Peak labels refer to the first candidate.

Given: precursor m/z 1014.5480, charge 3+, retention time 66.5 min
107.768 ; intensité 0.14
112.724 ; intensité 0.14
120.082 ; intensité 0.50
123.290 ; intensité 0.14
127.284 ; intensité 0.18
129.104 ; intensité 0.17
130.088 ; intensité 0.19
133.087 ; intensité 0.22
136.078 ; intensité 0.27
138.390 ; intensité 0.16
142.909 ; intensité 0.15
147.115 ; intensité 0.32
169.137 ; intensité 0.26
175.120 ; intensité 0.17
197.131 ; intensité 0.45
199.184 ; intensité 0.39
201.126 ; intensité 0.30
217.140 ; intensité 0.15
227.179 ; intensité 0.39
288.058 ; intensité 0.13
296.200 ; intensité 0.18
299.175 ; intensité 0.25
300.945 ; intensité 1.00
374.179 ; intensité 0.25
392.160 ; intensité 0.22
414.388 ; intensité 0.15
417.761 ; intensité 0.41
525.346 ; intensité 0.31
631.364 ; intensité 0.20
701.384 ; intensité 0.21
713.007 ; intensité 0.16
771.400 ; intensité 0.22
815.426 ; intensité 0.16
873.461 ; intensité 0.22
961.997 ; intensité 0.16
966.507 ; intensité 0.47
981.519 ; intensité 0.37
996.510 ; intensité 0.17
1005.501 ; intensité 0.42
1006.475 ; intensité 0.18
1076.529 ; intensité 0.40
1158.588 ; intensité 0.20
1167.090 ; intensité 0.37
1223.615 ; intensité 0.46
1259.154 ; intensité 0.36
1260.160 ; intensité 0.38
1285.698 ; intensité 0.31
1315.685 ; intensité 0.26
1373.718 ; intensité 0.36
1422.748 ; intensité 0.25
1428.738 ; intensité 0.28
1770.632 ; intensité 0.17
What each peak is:
175.120: y1
631.364: y5
1428.738: y13
771.400: y14 2+
873.461: y16 2+
966.507: y17 2+
1167.090: y21 2+
1223.615: y22 2+
1259.154: y23 2+
1315.685: y24 2+
227.179: b2
525.346: b5
1158.588: y21-NH3 2+
199.184: a2
299.175: LGQ internal
120.082: imm F
Top hit: LLGQLAIDNTAWGFLGGFTGQHLQNTLR - 0.90
Calculated monoisotopic mass: 3040.5883 Da | Precursor mass error: +11.1 ppm | Share of listed intensity explained: 35% | Bonds covered: 11 of 27 | Stretches of unproven order: G3-Q4, D8-A11, G13-F14, G16-L23, Q24-L27

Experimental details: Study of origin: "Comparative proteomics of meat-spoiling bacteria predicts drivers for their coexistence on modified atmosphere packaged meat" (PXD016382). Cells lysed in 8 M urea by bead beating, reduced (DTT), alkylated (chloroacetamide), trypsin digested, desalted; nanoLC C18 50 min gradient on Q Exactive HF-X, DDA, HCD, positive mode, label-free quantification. Sample conditions: material: bacterial cells; medium: meat simulation medium; time: exponential growth phase. The sample was digested using trypsin. Fragmentation by HCD; spectra measured on Q Exactive HF-X.